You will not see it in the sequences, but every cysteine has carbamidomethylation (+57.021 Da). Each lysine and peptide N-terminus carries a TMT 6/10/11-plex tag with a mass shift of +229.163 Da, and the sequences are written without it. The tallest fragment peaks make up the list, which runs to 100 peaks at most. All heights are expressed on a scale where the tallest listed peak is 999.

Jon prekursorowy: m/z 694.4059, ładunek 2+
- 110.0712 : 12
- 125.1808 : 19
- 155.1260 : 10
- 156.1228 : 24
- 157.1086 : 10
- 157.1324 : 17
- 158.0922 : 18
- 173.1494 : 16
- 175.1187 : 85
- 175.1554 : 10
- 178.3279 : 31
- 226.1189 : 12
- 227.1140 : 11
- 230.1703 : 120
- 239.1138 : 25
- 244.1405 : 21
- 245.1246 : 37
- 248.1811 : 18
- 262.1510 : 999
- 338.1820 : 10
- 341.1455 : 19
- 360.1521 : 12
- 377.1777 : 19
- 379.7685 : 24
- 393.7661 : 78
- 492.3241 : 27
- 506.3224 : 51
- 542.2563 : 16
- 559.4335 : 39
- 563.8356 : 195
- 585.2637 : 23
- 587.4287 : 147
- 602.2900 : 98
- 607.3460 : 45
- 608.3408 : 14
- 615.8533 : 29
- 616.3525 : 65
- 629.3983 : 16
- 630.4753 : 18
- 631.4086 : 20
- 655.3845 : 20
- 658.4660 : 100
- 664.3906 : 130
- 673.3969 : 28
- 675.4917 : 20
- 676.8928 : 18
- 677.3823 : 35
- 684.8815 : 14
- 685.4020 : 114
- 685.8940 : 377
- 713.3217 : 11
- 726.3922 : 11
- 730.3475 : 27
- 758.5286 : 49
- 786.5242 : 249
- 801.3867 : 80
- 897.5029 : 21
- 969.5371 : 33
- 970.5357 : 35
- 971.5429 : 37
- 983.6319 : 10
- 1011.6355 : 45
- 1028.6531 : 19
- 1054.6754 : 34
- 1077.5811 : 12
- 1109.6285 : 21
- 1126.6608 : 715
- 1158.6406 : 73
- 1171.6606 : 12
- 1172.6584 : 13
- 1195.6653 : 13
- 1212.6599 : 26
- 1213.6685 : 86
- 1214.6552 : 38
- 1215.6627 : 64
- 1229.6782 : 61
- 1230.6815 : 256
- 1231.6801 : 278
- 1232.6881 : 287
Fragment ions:
mz,ion
175.1187,y(1)
262.1510,y(2)
377.1777,y(3)
602.2900,y(5)
730.3475,y(6)
801.3867,y(7)
587.4287,b(1)
658.4660,b(2)
786.5242,b(3)
1011.6355,b(5)
506.3224,b(5)(2+)
1126.6608,b(6)
563.8356,b(6)(2+)
607.3460,b(7)(2+)
157.1086,y(1)-H2O
158.0922,y(1)-NH3
244.1405,y(2)-H2O
245.1246,y(2)-NH3
360.1521,y(3)-NH3
585.2637,y(5)-NH3
713.3217,y(6)-NH3
1109.6285,b(6)-NH3
559.4335,a(1)
630.4753,a(2)
758.5286,a(3)
685.4020,p-H2O(2+)
685.8940,p-NH3(2+)
226.1189,int. QP
341.1455,int. PQD
230.1703,tag ion
Peptide candidates:
* KAQPQDSR: 99%
Modifications: only the fixed ones | Monoisotopic mass: 1386.7985 Da | Bond coverage: 6 of 7 | Protein: Splicing factor 3B subunit 2 (SF3B2, Q13435) | Residues: 877-884 | Observed mass: 1386.797 Da

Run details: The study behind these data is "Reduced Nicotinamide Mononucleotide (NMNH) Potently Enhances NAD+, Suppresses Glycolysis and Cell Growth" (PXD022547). The sample analysed here came from Homo sapiens. The sample: material: cultured cells. Protease for the digest: trypsin. Fragmentation was carried out by HCD, with Orbitrap Fusion Lumos as the instrument.